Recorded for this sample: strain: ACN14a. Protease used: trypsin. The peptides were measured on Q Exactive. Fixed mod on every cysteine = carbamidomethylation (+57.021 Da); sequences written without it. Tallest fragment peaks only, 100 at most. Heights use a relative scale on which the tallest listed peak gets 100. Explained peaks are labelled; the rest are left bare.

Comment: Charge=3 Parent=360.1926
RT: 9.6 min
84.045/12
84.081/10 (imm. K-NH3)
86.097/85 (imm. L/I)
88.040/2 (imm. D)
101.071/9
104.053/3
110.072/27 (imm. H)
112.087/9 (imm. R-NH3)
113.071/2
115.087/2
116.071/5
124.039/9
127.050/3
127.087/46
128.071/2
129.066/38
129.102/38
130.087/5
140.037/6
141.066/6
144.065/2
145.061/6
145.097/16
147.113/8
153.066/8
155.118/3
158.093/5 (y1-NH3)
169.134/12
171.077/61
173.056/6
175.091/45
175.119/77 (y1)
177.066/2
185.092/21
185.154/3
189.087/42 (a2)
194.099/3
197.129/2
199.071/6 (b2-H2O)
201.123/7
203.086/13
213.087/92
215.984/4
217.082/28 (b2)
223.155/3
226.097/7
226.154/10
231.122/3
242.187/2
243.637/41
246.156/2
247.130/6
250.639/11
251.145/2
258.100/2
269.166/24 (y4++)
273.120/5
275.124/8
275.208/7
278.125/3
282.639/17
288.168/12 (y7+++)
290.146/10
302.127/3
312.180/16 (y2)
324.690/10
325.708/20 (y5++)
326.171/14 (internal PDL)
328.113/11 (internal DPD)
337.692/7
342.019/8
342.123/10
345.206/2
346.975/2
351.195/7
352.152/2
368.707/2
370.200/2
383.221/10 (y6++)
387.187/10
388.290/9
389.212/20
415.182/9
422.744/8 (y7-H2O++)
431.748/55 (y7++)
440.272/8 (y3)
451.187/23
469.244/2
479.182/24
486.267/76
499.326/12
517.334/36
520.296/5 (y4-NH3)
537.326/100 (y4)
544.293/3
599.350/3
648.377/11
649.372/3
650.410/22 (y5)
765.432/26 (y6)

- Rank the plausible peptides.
    TDPDLPKHR - secure